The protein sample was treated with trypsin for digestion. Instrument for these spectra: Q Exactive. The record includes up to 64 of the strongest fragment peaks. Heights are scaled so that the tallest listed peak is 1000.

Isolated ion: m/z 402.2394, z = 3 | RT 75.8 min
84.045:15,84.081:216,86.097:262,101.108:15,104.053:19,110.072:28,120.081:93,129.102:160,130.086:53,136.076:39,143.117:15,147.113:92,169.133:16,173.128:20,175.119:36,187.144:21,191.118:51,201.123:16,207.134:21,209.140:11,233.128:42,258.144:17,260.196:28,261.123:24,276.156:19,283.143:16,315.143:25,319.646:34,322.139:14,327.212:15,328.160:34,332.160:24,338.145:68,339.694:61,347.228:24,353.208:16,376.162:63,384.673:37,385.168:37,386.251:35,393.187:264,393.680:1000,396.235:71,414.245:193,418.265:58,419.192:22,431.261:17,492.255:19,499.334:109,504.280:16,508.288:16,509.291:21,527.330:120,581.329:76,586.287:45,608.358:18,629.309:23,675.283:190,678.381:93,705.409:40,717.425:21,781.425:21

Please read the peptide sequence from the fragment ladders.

With m/z 402.2394 and charge 3+, the precursor has a neutral mass of 1203.696 Da.

y ladder as read from the C-terminus, with water plus a proton (19.018) as the base:
y1 147.113: +128.095 = K
y2 260.196: +113.083 = L/I
y3 347.228: +87.032 = S
y4 418.265: +71.037 = A
y5 581.329: +163.064 = Y
y6 678.381: +97.052 = P
Between the last y ion and the whole peptide (MH+): 526.32 = a stretch that the mass alone does not identify

b series, read from the N-terminus, starting from a proton (1.007):
b ion 327.212: +326.205 = a stretch that the mass alone does not identify
b ion 414.245: +87.033 = S
b ion 527.330: +113.085 = L/I

Putting the steps together: {326.205}SLPYASLK. This is not a full sequence. Read L as L or I.

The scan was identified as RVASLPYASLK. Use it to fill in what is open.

- RVA: calculated 326.207, observed 326.205
Its calculated mass is 1203.698 Da, and the precursor gives 1203.696.

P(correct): 0.99
Interpreted peaks: 84.081: imm. K-NH3, 86.097: imm. L/I, 101.108: imm. K, 120.081: b2-NH3^2+, 129.102: y1-H2O, 130.086: y1-NH3, 136.076: imm. Y, 147.113: y1, 201.123: y4-NH3^2+, 258.144: int VAS, 260.196: y2, 322.139: int YAS, 327.212: b3, 332.160: int PYA, 339.694: y6^2+, 347.228: y3, 386.251: a4, 396.235: y7^2+, 414.245: b4, 418.265: y4, 419.192: int PYAS, 499.334: a5, 527.330: b5, 581.329: y5, 678.381: y6